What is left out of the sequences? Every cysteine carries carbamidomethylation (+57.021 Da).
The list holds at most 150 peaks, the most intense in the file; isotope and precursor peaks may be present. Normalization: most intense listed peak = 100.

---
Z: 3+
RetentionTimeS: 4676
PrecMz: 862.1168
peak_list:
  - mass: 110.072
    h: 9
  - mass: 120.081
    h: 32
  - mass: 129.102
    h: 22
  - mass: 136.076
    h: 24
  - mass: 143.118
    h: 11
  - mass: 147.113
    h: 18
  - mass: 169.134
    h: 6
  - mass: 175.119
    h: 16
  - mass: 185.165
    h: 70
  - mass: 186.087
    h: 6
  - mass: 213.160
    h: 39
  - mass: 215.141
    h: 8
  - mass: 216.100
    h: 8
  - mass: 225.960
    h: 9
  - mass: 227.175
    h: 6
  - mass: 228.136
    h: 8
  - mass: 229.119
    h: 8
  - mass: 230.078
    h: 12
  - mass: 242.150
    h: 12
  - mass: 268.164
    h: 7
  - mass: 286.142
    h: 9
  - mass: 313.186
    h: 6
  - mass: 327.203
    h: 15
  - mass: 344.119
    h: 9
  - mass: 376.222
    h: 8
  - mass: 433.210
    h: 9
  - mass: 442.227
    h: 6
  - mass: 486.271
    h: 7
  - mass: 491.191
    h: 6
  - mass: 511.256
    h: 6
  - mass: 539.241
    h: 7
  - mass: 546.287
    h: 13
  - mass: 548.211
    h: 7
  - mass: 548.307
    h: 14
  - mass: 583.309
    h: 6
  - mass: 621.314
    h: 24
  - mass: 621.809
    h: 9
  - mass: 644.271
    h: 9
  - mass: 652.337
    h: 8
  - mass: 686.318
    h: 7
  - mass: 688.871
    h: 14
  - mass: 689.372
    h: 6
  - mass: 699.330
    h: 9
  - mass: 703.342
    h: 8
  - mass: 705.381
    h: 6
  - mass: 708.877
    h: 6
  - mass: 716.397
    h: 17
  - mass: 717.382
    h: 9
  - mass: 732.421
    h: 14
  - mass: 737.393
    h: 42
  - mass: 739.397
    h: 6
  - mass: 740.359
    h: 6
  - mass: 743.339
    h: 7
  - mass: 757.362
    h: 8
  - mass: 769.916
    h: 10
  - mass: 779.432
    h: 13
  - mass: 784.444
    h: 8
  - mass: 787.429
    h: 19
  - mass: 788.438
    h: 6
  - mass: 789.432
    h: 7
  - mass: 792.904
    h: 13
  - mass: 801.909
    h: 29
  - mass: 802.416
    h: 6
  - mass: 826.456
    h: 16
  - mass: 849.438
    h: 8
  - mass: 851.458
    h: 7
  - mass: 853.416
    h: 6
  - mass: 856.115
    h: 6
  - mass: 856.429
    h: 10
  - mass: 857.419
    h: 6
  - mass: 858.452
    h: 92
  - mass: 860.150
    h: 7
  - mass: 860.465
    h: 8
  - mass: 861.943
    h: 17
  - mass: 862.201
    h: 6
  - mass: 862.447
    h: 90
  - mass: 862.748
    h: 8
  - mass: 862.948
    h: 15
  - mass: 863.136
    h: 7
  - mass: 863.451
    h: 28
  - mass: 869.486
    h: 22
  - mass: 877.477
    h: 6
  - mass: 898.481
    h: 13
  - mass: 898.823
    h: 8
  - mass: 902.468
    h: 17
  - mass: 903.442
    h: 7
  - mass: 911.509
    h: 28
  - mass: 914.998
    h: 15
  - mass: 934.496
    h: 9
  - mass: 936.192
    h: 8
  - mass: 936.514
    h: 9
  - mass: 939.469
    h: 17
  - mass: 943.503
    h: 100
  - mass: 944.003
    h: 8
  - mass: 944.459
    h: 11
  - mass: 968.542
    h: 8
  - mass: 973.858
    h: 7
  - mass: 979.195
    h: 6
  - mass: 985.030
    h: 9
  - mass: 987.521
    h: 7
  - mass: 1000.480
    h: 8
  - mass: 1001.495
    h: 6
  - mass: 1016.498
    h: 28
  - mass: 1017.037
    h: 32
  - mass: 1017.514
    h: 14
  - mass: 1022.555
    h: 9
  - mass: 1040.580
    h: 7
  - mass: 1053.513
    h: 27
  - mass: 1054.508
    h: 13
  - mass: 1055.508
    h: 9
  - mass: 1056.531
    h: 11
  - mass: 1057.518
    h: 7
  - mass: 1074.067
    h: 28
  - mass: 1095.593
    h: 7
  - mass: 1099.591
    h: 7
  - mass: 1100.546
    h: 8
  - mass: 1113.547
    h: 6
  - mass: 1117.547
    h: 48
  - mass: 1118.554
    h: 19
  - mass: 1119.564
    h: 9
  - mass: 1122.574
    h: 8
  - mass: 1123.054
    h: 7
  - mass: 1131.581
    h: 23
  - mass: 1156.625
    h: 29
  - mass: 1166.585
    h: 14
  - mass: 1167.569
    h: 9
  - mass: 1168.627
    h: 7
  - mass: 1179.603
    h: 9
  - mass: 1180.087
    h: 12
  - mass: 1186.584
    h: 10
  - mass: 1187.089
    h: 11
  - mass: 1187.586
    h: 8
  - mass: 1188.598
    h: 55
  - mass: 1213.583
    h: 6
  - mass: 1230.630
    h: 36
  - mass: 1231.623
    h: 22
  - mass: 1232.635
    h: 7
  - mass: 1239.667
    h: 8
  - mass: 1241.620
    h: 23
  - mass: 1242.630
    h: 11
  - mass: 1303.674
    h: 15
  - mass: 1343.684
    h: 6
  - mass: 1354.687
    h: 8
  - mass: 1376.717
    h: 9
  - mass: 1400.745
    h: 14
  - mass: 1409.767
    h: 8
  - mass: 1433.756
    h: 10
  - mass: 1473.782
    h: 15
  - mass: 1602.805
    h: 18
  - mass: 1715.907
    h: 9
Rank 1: IQGPDTSPFLQGIITNDAGLLEER
Certainty: almost certain, 99%
Modifications: none | Matched intensity: 26% | Backbone bonds with an ion: 15 of 23 | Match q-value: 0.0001 | Measured neutral mass: 2583.329 Da | Order not shown by the fragments: I1-Q2, G3-D5, T6-S7, P8-L10, G19-L20
Peak assignments: 120.081 imm(F); 175.119 y1; 242.150 b2; 286.142 internal TSP; 433.210 y3; 486.271 internal PFLQ; 511.256 b5; 546.287 y4; 699.330 b7; 716.397 y6; 787.429 y7; 788.438 y7 M+1; 856.115 parent-H2O+++; 856.429 parent-NH3+++; 902.468 y8; 934.496 y17-H2O++; 943.503 y17++; 944.003 y17++ M+1; 1016.498 y9; 1056.531 b10; 1117.547 y10; 1118.554 y10 M+1; 1119.564 y10 M+2; 1166.585 b11-H2O; 1167.569 b11-NH3; 1213.583 y11-NH3; 1230.630 y11; 1231.623 y11 M+1; 1232.635 y11 M+2; 1241.620 b12; 1242.630 b12 M+1; 1354.687 b13; 1400.745 y13
Looks chimeric with: GGVIVNTASLAGLGPLLNCPVYTATK, charge 3, m/z 862.81; its peaks: 147.113 y1; 327.203 b4; 583.309 y5; 779.432 y7; 1376.717 y12

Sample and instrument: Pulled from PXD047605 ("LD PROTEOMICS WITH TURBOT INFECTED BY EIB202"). Biological source: Scophthalmus maximus. Sample conditions: material: liver lipid droplets; time: 48 hours post-injection; treatment: PBS injection (control). Proteins were proteolysed with trypsin. Tandem mass spectra were obtained on Q Exactive HF by means of HCD fragmentation.